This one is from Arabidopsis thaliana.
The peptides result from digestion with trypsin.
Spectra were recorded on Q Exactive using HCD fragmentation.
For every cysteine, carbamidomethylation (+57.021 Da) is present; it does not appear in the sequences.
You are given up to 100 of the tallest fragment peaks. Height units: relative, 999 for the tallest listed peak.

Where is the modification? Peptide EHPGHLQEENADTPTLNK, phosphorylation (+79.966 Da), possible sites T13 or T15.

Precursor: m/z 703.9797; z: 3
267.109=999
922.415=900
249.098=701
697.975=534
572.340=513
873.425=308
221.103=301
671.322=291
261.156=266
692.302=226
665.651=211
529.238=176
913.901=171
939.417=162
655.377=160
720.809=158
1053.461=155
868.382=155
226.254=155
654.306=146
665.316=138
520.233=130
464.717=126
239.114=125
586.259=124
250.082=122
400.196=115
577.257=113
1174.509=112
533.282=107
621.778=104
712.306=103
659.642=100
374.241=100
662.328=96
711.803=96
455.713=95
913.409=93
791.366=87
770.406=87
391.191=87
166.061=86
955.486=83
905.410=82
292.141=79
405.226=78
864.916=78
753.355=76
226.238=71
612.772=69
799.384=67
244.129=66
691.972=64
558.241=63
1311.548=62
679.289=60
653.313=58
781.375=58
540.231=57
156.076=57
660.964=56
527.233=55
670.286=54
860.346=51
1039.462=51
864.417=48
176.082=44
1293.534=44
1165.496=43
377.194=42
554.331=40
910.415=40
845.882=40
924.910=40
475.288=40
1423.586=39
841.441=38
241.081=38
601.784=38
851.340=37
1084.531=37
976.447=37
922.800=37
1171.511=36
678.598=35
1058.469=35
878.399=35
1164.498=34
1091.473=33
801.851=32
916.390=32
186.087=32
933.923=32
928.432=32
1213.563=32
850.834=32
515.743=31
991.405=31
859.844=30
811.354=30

The fragment evidence, y4 at 475.288 and y5 at 572.340, agrees with T13 but not with T15. The answer is T13, corresponding to EHPGHLQEENADT[+79.9663]PTLNK.

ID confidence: secure, 99%
Peaks accounted for:
186.087,internal NA
239.114,a2
244.129,y2-NH3
249.098,b2-H2O
261.156,y2
267.109,b2
292.141,internal HPG
374.241,y3
391.191,b7-H2O++
400.196,b7++
405.226,internal PGHL
455.713,b8-H2O++
464.717,b8++
475.288,y4
520.233,b9-H2O++
527.233,y9++
529.238,b9++
533.282,internal PGHLQ
540.231,b5-H2O
554.331,y5-H2O
558.241,b5
572.340,y5
577.257,b10-H2O++
586.259,b10++
612.772,b11-H2O++
621.778,b11++
653.313,b6-H2O
655.377,y6-H3PO4
660.964,y17+++
662.328,internal PGHLQE
670.286,b12-H2O++
671.322,b6
679.289,b12++
697.975,prec-H2O+++
720.809,b13-H3PO4++
753.355,y6
770.406,y7-H3PO4
781.375,b7-H2O
799.384,b7
841.441,y8-H3PO4
859.844,b15-H2O++
860.346,b15-H2O++ isotope
868.382,y7
873.425,y16-H3PO4++
910.415,b8-H2O
913.409,y16-H2O++
913.901,y16-NH3++
916.390,b16-H2O++
922.415,y16++
928.432,b8
939.417,y8
955.486,y9-H3PO4
1039.462,b9-H2O
1053.461,y9
1084.531,y10-H3PO4
1164.498,y10-H2O
1165.496,y10-H2O isotope
1171.511,b10
1213.563,y11-H3PO4
1293.534,y11-H2O
1311.548,y11